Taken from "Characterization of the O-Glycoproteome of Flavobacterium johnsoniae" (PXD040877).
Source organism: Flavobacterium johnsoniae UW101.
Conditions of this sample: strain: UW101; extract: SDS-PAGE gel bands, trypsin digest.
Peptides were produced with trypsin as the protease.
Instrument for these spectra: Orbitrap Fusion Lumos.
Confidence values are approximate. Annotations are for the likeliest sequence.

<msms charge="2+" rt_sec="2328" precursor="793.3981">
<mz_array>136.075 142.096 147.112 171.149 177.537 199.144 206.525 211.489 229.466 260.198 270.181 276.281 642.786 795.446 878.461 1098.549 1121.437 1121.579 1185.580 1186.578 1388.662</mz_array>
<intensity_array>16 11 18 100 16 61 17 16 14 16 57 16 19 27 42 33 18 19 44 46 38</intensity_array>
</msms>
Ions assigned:
147.112 → y1 +K
260.198 → y2 +I
878.461 → y7
1098.549 → y9 +GY
1185.580 → y10 +S
199.144 → b2 +VV
270.181 → b3 +A
171.149 → a2
136.075 → Imm-Y
1186.578 → y10 13C
Rank 1: VVAMSGYFNDEIIK, probability 99%
Modifications: none | Error: -2.6 ppm | Cleavages seen: 7 of 13 | Measured neutral mass: 1584.782 Da | Order not shown by the fragments: G6-Y7, F8-I12